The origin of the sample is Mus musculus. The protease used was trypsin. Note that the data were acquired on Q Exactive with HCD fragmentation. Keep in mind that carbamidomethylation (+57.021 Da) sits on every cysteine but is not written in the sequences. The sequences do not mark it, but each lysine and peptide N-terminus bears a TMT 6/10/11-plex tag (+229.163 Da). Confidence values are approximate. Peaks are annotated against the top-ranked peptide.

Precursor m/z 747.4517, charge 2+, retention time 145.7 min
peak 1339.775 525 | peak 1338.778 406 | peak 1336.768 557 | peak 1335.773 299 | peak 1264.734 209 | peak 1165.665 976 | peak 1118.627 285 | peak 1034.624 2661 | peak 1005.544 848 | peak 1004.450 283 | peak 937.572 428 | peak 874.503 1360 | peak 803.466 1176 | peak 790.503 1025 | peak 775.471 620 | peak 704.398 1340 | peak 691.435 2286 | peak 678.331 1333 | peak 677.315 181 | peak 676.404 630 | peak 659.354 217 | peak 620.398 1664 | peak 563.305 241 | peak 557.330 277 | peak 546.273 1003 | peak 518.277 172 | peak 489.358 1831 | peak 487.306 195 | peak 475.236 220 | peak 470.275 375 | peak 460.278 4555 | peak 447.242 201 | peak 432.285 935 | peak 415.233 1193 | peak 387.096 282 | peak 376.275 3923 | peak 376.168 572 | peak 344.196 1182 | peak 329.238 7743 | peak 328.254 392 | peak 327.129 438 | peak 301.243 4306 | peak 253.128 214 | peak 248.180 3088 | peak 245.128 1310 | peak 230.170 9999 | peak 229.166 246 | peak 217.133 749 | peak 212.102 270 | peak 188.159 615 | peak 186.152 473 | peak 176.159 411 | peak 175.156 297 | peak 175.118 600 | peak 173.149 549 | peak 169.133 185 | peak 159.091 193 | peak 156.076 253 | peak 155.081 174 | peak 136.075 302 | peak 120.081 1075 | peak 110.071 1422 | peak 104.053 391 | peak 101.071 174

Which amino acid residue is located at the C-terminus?
Lysine, i.e. K.

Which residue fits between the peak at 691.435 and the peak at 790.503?
The interval measures 99.068 and matches valine (V), residue mass 99.068.

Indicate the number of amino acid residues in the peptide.
Residues: 9.

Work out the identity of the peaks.
376.275 (y1); 489.358 (y2); 620.398 (y3); 691.435 (y4); 790.503 (y5); 937.572 (y6); 1034.624 (y7); 1165.665 (y8); 329.238 (b1); 460.278 (b2); 557.330 (b3); 704.398 (b4); 803.466 (b5); 874.503 (b6); 1005.544 (b7); 1118.627 (b8); 301.243 (a1); 432.285 (a2); 676.404 (a4); 775.471 (a5); 217.133 (internal PF-CO); 245.128 (internal PF); 344.196 (internal PFV); 376.168 (internal MPF); 415.233 (internal PFVA); 475.236 (internal MPFV); 546.273 (internal PFVAM); 659.354 (internal PFVAMI); 104.053 (imm M); 120.081 (imm F); 230.170 (intact tag)

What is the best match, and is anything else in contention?
  VMPFVAMIK | 0.99